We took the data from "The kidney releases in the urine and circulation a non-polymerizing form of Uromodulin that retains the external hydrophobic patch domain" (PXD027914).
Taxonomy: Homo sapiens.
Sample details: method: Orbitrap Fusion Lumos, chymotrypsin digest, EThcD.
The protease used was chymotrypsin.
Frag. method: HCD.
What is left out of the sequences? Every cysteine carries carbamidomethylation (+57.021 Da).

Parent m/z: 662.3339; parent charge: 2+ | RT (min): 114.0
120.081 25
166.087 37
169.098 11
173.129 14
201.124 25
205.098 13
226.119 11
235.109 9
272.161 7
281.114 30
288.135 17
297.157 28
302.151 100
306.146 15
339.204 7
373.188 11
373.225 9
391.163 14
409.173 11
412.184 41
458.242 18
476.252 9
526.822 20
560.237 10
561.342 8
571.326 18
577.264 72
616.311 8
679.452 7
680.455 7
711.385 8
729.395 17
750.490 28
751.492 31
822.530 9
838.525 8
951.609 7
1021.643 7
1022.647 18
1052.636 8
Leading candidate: FGTIGIGTPAQDF [99%]
PTMs: none | Formula: C61H90N14O19 | Theoretical neutral mass: 1322.6507 Da | Error: +1.9 ppm | Share of listed intensity explained: 52% | Bonds covered: 7 of 12 | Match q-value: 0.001 | Measured neutral mass: 1322.653 Da | Residues the ladder does not order: F1-G2, I4-G5, I6-T8, P9-A10
What each peak is: 577.26 = y5+; 412.18 = internal PAQD; 166.09 = y1+; 281.11 = y2+; 297.16 = internal PAQ; 120.08 = imm(F); 458.24 = b5-H2O+; 571.33 = b6-H2O+; 729.40 = b8-H2O+; 288.14 = b3-H2O+; 306.15 = b3+; 391.16 = y3-H2O+; 205.10 = b2+; 409.17 = y3+; 169.10 = internal PA; 560.24 = y5-NH3+; 476.25 = b5+; 272.16 = internal GTI